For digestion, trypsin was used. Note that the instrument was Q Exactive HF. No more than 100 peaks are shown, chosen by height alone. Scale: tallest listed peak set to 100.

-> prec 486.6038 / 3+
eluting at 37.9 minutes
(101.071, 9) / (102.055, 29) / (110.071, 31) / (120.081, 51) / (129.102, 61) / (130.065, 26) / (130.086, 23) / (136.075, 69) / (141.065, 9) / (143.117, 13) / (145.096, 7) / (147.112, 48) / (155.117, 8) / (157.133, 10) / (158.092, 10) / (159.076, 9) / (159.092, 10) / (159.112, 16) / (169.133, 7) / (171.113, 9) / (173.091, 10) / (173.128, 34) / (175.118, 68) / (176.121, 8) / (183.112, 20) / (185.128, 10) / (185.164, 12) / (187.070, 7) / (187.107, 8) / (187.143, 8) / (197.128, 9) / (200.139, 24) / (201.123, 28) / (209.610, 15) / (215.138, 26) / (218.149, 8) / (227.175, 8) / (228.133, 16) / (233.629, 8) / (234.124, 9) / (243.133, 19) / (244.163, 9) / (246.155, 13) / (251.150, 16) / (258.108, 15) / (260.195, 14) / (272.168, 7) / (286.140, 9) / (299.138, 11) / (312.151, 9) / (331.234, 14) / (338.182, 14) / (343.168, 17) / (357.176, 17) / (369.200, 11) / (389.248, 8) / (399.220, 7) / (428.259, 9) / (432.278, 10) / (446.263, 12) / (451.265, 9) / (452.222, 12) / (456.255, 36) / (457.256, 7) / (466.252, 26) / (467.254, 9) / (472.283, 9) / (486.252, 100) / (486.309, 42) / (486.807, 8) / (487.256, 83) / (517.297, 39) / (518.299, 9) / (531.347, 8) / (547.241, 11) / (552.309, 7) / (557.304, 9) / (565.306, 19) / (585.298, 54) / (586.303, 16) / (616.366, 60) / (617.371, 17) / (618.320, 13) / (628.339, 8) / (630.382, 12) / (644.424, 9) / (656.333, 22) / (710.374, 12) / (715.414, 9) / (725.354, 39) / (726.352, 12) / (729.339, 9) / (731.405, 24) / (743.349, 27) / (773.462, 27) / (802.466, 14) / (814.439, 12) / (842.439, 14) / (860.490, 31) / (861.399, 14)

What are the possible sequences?
  RGEIEASVVADAIK (0.99)

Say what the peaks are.
147.112: y1 | 260.195: y2 | 331.234: y3 | 446.263: y4 | 517.297: y5 | 616.366: y6 | 802.466: y8 | 343.168: b3 | 456.255: b4 | 585.298: b5 | 656.333: b6 | 842.439: b8 | 129.102: y1-H2O | 130.086: y1-NH3 | 725.354: b7-H2O | 428.259: a4 | 557.304: a5 | 628.339: a6 | 814.439: a8 | 258.108: internal-ADA | 286.140: internal-VAD | 357.176: internal-VADA | 102.055: E immonium | 457.256: b4 iso1 | 518.299: y5 iso1 | 586.303: b5 iso1 | 617.371: y6 iso1 | 726.352: b7-H2O iso1

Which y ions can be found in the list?
y1, y2, y3, y4, y5, y6 and y8.

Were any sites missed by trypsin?
Missed sites: 1, after R1.

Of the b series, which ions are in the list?
b3, b4, b5, b6 and b8.

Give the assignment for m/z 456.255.
The peak at m/z 456.255 belongs to b4, i.e. the first 4 residues (RGEI), charge 1+.